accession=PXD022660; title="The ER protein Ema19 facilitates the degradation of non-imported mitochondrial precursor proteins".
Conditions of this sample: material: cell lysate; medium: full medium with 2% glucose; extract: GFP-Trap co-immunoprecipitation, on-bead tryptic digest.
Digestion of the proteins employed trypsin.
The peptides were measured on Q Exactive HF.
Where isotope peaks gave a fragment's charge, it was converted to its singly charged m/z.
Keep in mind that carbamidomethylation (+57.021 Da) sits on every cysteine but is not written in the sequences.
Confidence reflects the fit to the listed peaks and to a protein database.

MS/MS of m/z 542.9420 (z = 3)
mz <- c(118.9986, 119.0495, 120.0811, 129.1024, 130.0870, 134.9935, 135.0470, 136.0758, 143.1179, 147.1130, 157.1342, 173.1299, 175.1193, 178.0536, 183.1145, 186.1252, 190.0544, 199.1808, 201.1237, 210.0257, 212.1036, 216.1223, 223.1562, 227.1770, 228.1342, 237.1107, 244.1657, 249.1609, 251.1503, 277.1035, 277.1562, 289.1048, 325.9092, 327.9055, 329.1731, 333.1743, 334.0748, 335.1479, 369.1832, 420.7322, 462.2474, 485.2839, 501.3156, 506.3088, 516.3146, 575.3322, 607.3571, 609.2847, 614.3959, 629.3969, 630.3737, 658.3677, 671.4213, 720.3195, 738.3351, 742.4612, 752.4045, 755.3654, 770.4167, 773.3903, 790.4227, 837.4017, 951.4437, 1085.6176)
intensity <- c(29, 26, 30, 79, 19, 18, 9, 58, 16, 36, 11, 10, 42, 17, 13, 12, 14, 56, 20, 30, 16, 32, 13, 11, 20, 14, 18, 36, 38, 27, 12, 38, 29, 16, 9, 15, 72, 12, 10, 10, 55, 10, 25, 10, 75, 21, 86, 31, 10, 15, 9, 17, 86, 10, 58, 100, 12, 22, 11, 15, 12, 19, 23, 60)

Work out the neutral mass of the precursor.
Computed: 1625.804 Da. Method: (m/z − 1.00728) × 3.

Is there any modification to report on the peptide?
Nope.

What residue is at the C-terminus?
Lysine, symbol K.

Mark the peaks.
{"imm. F": 120.0811, "y1-H2O": 129.1024, "y1-NH3": 130.0870, "y1": 147.1130, "a2": 223.1562, "b2": 251.1503, "y3": 333.1743, "b4": 462.2474, "b5": 575.3322, "y5": 609.2847, "b6-H2O": 658.3677, "y6-H2O": 720.3195, "y6": 738.3351, "b7-NH3": 773.3903, "b7": 790.4227, "y7": 837.4017, "y8": 951.4437}

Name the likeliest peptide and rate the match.
HLPNLTNVEFEGEK (0.99)

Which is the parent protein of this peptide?
Multisite-specific tRNA:(cytosine-C(5))-methyltransferase (NCL1, P38205, Saccharomyces cerevisiae), residues 87 to 100.